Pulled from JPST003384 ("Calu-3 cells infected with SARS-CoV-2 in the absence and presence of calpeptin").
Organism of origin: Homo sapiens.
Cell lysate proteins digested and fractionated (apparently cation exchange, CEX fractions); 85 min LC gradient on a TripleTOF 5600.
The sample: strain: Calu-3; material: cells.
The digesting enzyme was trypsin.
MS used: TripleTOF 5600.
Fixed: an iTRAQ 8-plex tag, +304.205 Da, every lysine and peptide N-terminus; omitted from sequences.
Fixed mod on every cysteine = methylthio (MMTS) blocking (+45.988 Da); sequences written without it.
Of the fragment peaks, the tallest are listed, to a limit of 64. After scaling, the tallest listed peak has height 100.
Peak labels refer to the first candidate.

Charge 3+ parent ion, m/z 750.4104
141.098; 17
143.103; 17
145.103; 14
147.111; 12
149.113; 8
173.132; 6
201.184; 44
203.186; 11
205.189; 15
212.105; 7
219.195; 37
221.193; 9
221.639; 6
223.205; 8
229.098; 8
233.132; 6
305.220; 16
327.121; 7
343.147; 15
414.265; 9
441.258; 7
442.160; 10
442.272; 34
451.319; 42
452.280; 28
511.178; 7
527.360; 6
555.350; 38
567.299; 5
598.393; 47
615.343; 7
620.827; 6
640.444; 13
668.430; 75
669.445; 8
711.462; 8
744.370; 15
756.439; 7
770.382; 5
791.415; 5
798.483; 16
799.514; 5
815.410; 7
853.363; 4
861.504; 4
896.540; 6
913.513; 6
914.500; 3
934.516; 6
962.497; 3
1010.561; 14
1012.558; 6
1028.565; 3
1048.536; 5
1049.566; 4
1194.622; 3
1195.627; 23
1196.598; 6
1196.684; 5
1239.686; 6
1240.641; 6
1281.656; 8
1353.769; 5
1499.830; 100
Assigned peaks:
ion	m/z
b(3)	668.430
y(2)	598.393
y(1)	451.319
b(2)	555.350
b(1)	442.272
b(6)	1010.561
a(3)	640.444
internal PNDD	442.160
y(3)	711.462
b(5)	896.540
y(5)	913.513
b(1)^2+	221.639
a(2)	527.360
y(6)	1028.565
Best candidate: HLIPMNPNDDSLFK (prob. 99%)
Modifications: only the fixed ones | Error: -1.9 ppm | Intensity explained: 34% | Observed mass: 2248.209 Da